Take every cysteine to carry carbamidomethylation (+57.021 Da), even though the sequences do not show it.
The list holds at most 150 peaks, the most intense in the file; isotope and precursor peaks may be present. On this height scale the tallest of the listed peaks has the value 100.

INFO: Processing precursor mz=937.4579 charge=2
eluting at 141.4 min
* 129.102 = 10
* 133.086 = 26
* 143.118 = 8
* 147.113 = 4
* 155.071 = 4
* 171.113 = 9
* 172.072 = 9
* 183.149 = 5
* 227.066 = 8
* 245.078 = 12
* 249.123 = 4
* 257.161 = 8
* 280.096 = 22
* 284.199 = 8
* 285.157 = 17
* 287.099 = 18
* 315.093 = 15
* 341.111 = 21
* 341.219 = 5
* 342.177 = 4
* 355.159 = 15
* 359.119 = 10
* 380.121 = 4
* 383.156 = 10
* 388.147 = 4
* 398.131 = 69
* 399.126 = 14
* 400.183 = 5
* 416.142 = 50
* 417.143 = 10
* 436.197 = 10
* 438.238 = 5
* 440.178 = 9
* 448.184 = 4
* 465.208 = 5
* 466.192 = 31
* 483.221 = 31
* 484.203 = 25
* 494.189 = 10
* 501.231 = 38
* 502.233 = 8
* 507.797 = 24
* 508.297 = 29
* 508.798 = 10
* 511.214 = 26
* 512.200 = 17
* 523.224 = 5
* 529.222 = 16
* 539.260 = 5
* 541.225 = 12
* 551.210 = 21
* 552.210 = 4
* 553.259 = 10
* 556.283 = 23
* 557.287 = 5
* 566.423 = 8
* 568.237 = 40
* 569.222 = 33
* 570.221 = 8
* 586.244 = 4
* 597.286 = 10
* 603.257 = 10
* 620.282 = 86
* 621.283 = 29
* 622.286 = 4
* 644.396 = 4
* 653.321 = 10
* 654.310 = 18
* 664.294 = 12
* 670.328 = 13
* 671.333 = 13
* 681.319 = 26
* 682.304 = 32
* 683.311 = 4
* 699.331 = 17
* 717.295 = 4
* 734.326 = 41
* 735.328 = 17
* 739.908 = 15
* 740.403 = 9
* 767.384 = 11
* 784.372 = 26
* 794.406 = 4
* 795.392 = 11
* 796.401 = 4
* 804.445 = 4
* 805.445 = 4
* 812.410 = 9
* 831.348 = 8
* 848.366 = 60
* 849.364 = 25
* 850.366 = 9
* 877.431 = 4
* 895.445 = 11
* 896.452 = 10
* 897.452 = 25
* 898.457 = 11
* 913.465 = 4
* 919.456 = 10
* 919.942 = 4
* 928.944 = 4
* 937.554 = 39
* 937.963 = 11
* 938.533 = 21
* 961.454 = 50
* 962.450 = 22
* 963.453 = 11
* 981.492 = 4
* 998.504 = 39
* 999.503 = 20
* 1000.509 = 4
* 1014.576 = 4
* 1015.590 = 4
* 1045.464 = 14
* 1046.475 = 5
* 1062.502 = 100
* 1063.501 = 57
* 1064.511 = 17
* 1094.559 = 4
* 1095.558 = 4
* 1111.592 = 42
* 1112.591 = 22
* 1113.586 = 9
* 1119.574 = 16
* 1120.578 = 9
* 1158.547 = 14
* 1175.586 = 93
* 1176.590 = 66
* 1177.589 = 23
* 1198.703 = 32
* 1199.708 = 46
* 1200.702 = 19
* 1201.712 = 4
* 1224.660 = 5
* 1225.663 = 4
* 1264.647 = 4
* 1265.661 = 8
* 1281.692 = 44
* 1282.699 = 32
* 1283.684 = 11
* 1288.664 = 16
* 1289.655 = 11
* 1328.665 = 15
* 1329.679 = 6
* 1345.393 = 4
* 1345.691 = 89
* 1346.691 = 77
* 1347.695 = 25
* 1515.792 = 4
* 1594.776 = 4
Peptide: EDNGIGILTLNNPSRM(ox)N
Match confidence: 0.99
Modifications: oxidation on M16; Error: +0.7 ppm; Intensity explained: 72%; Backbone bonds with an ion: 14 of 16; Protein match: Ethylmalonyl-CoA decarboxylase (ECHDC1, Q9NTX5); Location: 60-76; Residues whose order the peaks leave open: E1-D2, M16-N17
Marked peaks: y9 at 1062.50; y10 at 1175.59; y12 at 1345.69; y5 at 620.28; y12 M+1 at 1346.69; b4-H2O at 398.13; y10 M+1 at 1176.59; y7 at 848.37; y9 M+1 at 1063.50; y8 at 961.45; b4 at 416.14; y12-CH4SO at 1281.69; y10-CH4SO at 1111.59; y6 at 734.33; b6-H2O at 568.24; y9-CH4SO at 998.50; a5 at 501.23; b6-NH3 at 569.22; b7-NH3 at 682.30; y12-CH4SO M+1 at 1282.70; y5 M+1 at 621.28; b5-H2O at 511.21; b7-H2O at 681.32; y7-CH4SO at 784.37; y7 M+1 at 849.36; y8-CH4SO at 897.45; y12 M+2 at 1347.70; y10 M+2 at 1177.59; y5-CH4SO at 556.28; y10-CH4SO M+1 at 1112.59; y8 M+1 at 962.45; y2 at 280.10; b3-H2O at 341.11; y9-CH4SO M+1 at 999.50; int. DNG at 287.10; y9 M+2 at 1064.51; b7 at 699.33; y6 M+1 at 735.33; b5-NH3 at 512.20; int. NGI at 285.16; b5 at 529.22; y11 at 1288.66; y12-NH3 at 1328.67; y9-NH3 at 1045.46; y10-NH3 at 1158.55; y6-CH4SO at 670.33; a7 at 671.33; b2 at 245.08; b9-H2O at 895.45; b8-NH3 at 795.39; y8-CH4SO M+1 at 898.46; y8 M+2 at 963.45; b3 at 359.12; y3 at 436.20; b4 M+1 at 417.14; b9-H2O M+1 at 896.45; y5-NH3 at 603.26; b8 at 812.41; int. NG at 172.07; y10-CH4SO M+2 at 1113.59; int. GI at 171.11; y7 M+2 at 850.37; a5 M+1 at 502.23; int. GI-CO at 143.12; y7-NH3 at 831.35; b6-NH3 M+1 at 570.22; b2-H2O at 227.07; int. IGI at 284.20; y12-NH3 M+1 at 1329.68; int. GIGI at 341.22; y9-NH3 M+1 at 1046.48; int. DNGI at 400.18; y4 at 523.22; y5-CH4SO M+1 at 557.29; b6 at 586.24; y9-CH4SO M+2 at 1000.51; b8-NH3 M+1 at 796.40; b8-H2O at 794.41; precursor-NH3++ at 928.94; y5 M+2 at 622.29; int. LNN at 342.18; y6-NH3 at 717.30; b9 at 913.47; y14 at 1515.79; b7-NH3 M+1 at 683.31; a4 at 388.15

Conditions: Species sampled: Homo sapiens. Sample conditions: method: Q Exactive, LC-MS/MS. Peptides were fragmented with HCD.